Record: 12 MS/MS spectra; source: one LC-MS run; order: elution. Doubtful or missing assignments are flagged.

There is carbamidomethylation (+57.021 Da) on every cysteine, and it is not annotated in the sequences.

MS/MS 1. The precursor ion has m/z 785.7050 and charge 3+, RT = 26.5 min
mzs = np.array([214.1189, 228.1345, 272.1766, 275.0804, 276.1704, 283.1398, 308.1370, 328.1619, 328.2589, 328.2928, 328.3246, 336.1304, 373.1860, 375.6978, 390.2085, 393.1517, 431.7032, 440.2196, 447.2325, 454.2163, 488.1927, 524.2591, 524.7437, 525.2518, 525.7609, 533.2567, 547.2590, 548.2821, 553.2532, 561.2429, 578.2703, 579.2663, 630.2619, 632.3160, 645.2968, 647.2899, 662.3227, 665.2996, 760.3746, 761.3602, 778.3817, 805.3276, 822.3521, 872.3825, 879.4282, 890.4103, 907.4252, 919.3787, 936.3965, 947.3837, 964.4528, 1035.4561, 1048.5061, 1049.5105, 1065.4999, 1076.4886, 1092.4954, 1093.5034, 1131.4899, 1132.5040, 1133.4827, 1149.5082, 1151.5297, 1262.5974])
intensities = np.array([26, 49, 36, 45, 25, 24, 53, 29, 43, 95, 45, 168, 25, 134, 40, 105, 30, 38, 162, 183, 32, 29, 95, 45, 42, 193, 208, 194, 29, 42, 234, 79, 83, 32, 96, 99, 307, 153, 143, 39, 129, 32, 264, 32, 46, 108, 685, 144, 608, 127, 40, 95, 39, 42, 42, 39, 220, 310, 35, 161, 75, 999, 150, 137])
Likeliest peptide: no peptide assigned
Precursor neutral mass: 2354.093 Da

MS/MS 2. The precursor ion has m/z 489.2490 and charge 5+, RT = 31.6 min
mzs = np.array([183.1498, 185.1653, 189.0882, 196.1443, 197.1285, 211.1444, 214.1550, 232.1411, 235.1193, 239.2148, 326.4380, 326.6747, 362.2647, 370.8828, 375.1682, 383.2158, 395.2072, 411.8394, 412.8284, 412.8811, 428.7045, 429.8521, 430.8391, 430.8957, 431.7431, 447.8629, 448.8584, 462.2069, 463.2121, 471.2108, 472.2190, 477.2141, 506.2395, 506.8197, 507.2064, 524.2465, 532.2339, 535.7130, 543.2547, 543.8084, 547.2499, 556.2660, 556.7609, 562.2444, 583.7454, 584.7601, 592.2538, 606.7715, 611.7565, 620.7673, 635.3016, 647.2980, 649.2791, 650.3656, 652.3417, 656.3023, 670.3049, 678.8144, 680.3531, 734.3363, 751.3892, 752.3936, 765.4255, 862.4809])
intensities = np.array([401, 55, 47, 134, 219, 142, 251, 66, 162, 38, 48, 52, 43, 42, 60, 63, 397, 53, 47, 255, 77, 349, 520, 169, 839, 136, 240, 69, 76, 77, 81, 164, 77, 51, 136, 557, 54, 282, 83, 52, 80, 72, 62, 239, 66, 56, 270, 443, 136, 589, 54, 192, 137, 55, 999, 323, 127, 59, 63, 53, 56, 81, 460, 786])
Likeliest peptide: GIPHSASPVSPDGVQIPLKEYGR and a calcium ion in place of two protons (+37.947 Da), position not fixed by the fragments [weak, 40%]
Precursor neutral mass: 2441.209 Da
Fragment ions: y2 (232.1411), y3 (395.2072), y4 (524.2465), y5 (652.3417), y5++ (326.6747), y6 (765.4255), y6++ (383.2158), y7 (862.4809), y7++ (431.7431), b12++ (592.2538), b13++ (620.7673), b14++ (670.3049), b15++ (734.3363), y4-H2O (506.2395), y9-NH3++ (543.8084), b13-H2O++ (611.7565), internal IP-CO (183.1498), internal PV (197.1285), internal IP (211.1444), internal PH (235.1193)

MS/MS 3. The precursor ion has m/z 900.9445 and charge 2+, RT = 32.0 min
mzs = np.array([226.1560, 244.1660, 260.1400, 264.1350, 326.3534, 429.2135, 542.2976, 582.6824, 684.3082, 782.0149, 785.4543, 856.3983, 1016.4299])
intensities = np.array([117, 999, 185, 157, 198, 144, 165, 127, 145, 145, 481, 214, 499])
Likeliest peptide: TW(+15.99)AAHTTACPPSFLPK [very weak, 35%]
Precursor neutral mass: 1799.874 Da
Fragment ions: y2 (244.1660), y7 (785.4543), b6 (684.3082), b8 (856.3983), b9 (1016.4299), y2-H2O (226.1560), internal PPSF (429.2135), internal PPSFL (542.2976)

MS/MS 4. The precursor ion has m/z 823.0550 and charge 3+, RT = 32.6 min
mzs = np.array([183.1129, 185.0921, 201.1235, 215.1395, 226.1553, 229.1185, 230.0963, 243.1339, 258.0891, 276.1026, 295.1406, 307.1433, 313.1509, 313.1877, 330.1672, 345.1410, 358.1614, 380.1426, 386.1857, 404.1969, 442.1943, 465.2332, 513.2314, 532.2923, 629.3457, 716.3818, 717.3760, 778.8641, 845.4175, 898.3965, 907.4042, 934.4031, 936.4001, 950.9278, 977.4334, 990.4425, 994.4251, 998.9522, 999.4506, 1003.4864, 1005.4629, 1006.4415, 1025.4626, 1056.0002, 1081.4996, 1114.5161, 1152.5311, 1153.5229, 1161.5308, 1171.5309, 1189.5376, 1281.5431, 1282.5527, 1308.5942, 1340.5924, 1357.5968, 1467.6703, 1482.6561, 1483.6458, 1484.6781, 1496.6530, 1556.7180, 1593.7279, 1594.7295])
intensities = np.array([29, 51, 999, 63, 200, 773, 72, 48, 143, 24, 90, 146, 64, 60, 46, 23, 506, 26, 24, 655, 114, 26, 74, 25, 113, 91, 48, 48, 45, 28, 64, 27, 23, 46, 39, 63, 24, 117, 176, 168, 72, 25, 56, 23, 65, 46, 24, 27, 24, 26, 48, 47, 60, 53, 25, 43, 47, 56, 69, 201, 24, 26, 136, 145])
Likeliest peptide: DLELPSQEAPSFQGTESPKPCK + a sodium ion in place of a proton (+21.982 Da) (site open) [strong, 90%]
Precursor neutral mass: 2466.143 Da
Fragment ions: y2 (307.1433), y3 (404.1969), y4 (532.2923), y5 (629.3457), y6 (716.3818), y7 (845.4175), y9 (1003.4864), y18++ (998.9522), b2 (229.1185), b3 (358.1614), b8 (934.4031), b9 (1005.4629), b11 (1189.5376), y3-H2O (386.1857), y10-NH3 (1114.5161), y16-NH3++ (898.3965), y18-NH3++ (990.4425), b11-H2O (1171.5309), a2 (201.1235), a3 (330.1672), internal PS (185.0921), internal LE-CO (215.1395), internal PK (226.1553), internal PC-CO (230.0963), internal LE (243.1339), internal PC (258.0891), internal PSQ-H2O (295.1406), internal PSQ (313.1509), internal SPK (313.1877), y18++ isotope (999.4506)

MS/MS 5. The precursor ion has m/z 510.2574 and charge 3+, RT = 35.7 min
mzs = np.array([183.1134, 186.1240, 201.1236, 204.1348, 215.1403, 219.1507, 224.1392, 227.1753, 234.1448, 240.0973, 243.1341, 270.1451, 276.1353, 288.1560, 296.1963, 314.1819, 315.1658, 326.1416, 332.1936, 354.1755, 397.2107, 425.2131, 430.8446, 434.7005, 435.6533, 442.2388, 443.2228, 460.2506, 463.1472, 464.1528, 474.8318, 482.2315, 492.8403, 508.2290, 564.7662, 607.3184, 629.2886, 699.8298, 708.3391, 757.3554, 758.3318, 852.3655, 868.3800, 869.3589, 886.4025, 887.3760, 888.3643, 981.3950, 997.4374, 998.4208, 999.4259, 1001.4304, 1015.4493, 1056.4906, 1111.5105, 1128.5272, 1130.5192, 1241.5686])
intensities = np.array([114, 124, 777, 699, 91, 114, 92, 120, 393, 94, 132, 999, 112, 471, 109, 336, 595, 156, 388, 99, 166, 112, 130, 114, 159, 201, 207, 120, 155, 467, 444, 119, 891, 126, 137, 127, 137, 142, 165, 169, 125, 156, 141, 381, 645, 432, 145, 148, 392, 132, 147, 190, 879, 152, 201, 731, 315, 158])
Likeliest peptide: ISSLLEEQFQQGK, carrying a sodium ion in place of a proton (+21.982 Da) at an undetermined site [strong, 90%]
Precursor neutral mass: 1527.750 Da
Fragment ions: y2 (204.1348), y3 (332.1936), y4 (460.2506), y5 (607.3184), y7 (886.4025), y8 (1015.4493), y8++ (508.2290), y9 (1128.5272), y9++ (564.7662), y12++ (708.3391), b2 (201.1236), b3 (288.1560), y2-H2O (186.1240), y3-H2O (314.1819), y3-NH3 (315.1658), y4-H2O (442.2388), y4-NH3 (443.2228), y7-H2O (868.3800), y7-H2O++ (434.7005), y8-H2O (997.4374), y8-NH3 (998.4208), y9-NH3 (1111.5105), y12-NH3++ (699.8298), b2-H2O (183.1134), b3-H2O (270.1451), internal LE-CO (215.1403), internal LL (227.1753), internal LE (243.1341), internal QF (276.1353), y8-NH3 isotope (999.4259)

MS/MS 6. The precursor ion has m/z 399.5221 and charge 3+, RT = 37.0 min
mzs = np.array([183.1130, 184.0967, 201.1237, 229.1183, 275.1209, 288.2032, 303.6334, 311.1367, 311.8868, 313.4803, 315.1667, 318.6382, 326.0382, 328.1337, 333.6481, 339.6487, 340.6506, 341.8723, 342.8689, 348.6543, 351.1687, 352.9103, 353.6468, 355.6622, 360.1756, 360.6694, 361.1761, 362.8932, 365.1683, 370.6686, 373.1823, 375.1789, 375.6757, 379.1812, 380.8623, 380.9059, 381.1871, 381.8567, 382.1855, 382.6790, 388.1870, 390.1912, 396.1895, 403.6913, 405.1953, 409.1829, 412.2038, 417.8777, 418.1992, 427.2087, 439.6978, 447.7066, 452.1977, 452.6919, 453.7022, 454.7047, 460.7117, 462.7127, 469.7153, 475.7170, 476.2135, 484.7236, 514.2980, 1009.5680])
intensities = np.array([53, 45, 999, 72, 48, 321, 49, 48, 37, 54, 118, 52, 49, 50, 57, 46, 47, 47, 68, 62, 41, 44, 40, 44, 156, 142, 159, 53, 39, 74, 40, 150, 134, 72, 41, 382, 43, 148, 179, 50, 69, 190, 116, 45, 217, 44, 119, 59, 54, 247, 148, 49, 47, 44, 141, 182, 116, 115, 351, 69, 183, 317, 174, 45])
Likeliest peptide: not identified
Precursor neutral mass: 1195.544 Da

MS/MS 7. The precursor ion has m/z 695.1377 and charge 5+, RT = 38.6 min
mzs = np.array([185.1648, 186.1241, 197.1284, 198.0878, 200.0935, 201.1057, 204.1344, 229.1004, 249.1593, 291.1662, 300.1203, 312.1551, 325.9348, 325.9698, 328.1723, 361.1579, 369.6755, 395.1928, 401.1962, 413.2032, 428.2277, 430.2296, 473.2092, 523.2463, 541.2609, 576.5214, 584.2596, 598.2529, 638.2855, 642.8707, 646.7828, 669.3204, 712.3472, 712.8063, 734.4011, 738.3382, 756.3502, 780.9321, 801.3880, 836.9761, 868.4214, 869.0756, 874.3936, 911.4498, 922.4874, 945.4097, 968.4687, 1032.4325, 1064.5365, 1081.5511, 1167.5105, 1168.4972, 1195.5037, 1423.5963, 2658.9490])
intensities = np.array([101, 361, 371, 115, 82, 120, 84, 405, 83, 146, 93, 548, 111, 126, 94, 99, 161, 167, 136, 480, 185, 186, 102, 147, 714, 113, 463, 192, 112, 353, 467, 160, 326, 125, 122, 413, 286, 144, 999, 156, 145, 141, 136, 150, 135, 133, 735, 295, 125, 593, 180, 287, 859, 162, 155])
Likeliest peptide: (+26.02)-LGDTQQSIPGNEERFDSYPMVLGAQHFHSGK [weak, 40%]
Precursor neutral mass: 3470.652 Da
Fragment ions: y2 (204.1344), y3 (291.1662), y4 (428.2277), y6 (712.3472), y8 (911.4498), y9 (968.4687), y10 (1081.5511), b2 (197.1284), b3 (312.1551), b4 (413.2032), b5 (541.2609), b6 (669.3204), b7 (756.3502), y2-H2O (186.1241), y10-NH3 (1064.5365), b4-H2O (395.1928), b5-H2O (523.2463), b7-H2O (738.3382), internal PM-CO (201.1057), internal PM (229.1004)

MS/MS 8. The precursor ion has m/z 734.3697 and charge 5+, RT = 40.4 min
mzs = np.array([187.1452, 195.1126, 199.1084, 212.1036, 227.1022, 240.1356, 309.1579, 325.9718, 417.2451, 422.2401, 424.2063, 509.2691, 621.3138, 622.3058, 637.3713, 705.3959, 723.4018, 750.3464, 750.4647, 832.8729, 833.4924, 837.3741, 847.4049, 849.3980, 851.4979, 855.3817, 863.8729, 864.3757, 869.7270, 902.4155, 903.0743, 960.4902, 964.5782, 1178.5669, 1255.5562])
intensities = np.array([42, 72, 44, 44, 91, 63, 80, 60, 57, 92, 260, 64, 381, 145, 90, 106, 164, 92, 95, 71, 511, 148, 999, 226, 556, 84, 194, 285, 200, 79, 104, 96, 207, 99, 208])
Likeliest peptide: KPPNLSITIPPPEKETQAPGEQDSMLPEGFQNR with a sodium ion in place of a proton (+21.982 Da); the site is not settled [weak, 40%]
Precursor neutral mass: 3666.812 Da
Fragment ions: y5 (621.3138), y6 (750.3464), y7 (847.4049), y7++ (424.2063), y8 (960.4902), y10 (1178.5669), y15++ (863.8729), y22++ (1255.5562), y22+++ (837.3741), y23+++ (869.7270), b6 (637.3713), b7 (750.4647), b8 (851.4979), b9 (964.5782), b8-H2O (833.4924), b8-H2O++ (417.2451), internal PP (195.1126), internal PE-CO (199.1084), internal PN (212.1036), internal PE (227.1022), internal PPN (309.1579), internal PPNL (422.2401), internal PPNLS (509.2691), y15++ isotope (864.3757)

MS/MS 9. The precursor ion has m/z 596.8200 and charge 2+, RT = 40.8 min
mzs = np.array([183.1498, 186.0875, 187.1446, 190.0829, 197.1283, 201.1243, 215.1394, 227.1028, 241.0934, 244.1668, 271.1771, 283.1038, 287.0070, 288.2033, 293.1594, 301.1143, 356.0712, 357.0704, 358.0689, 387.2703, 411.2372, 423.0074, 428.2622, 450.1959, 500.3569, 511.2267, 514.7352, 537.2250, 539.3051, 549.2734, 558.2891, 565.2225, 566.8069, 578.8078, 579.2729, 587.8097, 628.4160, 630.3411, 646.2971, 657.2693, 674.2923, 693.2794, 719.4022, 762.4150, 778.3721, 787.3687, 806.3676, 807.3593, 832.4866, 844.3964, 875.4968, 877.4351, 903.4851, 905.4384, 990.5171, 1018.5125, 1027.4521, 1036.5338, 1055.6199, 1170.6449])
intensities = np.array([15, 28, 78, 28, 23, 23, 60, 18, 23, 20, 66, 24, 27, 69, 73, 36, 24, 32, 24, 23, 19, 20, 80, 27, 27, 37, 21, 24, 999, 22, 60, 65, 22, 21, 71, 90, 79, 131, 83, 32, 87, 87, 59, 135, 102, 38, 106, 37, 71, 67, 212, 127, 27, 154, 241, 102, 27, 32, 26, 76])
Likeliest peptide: DGQIEQLVLR plus a sodium ion in place of a proton (+21.982 Da), site not determined [strong, 90%]
Precursor neutral mass: 1191.625 Da
Fragment ions: y2 (288.2033), y3 (387.2703), y4 (500.3569), y5 (628.4160), y9++ (539.3051), b3 (301.1143), b5 (565.2225), b6 (693.2794), b7 (806.3676), b8 (905.4384), b9 (1018.5125), y2-NH3 (271.1771), y6-NH3 (762.4150), y7-NH3 (875.4968), b3-H2O (283.1038), a5 (537.2250), a7 (778.3721), a8 (877.4351), a9 (990.5171), prec-H2O++ (587.8097), internal GQ (186.0875), internal GQIE(+21.98) (450.1959)

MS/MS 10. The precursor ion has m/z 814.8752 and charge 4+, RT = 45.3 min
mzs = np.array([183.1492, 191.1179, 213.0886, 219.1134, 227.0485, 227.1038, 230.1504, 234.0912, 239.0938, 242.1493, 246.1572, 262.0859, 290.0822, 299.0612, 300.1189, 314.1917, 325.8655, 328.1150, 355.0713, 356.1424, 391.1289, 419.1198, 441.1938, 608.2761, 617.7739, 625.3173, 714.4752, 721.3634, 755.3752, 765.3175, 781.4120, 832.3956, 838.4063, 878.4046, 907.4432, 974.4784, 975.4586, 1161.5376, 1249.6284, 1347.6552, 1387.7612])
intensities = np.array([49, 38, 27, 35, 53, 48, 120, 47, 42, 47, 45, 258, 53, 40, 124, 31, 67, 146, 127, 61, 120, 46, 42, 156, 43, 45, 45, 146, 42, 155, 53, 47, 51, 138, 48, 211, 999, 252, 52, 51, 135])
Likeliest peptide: TCEEPASSGAHIWPDDITKWPICTEQ(+0.98)AR [strong, 85%]
Precursor neutral mass: 3255.472 Da
Fragment ions: y2 (246.1572), y6 (765.3175), y7 (878.4046), y8 (975.4586), y9 (1161.5376), b2 (262.0859), b3 (391.1289), a2 (234.0912), internal PD (213.0886), internal EP (227.1038), internal TK (230.1504), internal CE (290.0822), internal PDD (328.1150)

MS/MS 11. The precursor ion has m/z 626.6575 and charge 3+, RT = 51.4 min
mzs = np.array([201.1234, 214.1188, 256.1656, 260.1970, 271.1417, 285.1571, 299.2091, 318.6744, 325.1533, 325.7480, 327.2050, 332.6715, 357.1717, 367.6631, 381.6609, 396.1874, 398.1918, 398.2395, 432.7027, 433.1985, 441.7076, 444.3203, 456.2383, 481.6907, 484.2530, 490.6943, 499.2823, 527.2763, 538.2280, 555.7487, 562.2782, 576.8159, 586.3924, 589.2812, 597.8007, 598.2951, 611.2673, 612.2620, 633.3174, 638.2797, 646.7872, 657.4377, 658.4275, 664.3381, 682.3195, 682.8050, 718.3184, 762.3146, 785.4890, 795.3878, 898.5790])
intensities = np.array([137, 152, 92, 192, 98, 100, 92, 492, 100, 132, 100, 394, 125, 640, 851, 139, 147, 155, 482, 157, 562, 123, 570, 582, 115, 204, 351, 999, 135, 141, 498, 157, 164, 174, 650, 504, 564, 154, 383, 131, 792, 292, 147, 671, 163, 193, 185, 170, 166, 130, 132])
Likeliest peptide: RMS(+79.97)VAHMSLQAAAALLK [strong, 95%]
Precursor neutral mass: 1876.951 Da
Fragment ions: y2 (260.1970), y4 (444.3203), y6 (586.3924), y7 (657.4377), y8 (785.4890), y9 (898.5790), b6 (762.3146), b6++ (381.6609), b8++ (490.6943), b10++ (611.2673), b11++ (646.7872), b3-H3PO4 (357.1717), b4-H3PO4 (456.2383), b5-H3PO4 (527.2763), b6-H3PO4 (664.3381), b6-H3PO4++ (332.6715), b7-H3PO4 (795.3878), b7-H3PO4++ (398.1918), b8-H3PO4++ (441.7076), b8-H2O++ (481.6907), b9-H2O++ (538.2280), b10-H3PO4++ (562.2782), b11-H3PO4++ (597.8007), b11-NH3++ (638.2797), b12-H3PO4++ (633.3174), internal SL (201.1234), internal AAA (214.1188), internal AAL (256.1656), internal QAA (271.1417), internal AAAA (285.1571), internal AAAL (327.2050)

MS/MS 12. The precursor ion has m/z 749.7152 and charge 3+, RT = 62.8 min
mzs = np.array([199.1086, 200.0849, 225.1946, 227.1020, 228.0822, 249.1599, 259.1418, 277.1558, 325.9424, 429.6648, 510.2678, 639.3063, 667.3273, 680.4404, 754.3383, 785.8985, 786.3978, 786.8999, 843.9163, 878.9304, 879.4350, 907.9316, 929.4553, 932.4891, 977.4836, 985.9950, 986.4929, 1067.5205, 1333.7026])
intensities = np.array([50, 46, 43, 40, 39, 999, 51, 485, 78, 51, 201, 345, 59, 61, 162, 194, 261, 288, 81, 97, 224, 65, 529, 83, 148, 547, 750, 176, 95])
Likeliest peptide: IYLTADNLVLNLQDESFTR with a sodium ion in place of a proton (+21.982 Da) (unlocalised) [weak, 40%]
Precursor neutral mass: 2246.124 Da
Fragment ions: y4 (510.2678), y5 (639.3063), y13++ (785.8985), y15++ (878.9304), y16++ (929.4553), y17++ (985.9950), y18++ (1067.5205), b2 (277.1558), y17-NH3++ (977.4836), b2-H2O (259.1418), a2 (249.1599), y13++ isotope (786.3978), y13++ 2nd isotope (786.8999), y17++ isotope (986.4929)

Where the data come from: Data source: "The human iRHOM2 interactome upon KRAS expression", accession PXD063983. The origin of the sample is Homo sapiens. Sample conditions: material: cells (anti-HA immunoprecipitate); genotype: HA-iRhom2 wild type; treatment: KRAS G12V expression; medium: DMEM high glucose with 10% FBS; extract: anti-HA pull-down, on-bead tryptic digest. Digestion was done with trypsin. Fragmentation was carried out by HCD, with Q Exactive as the instrument.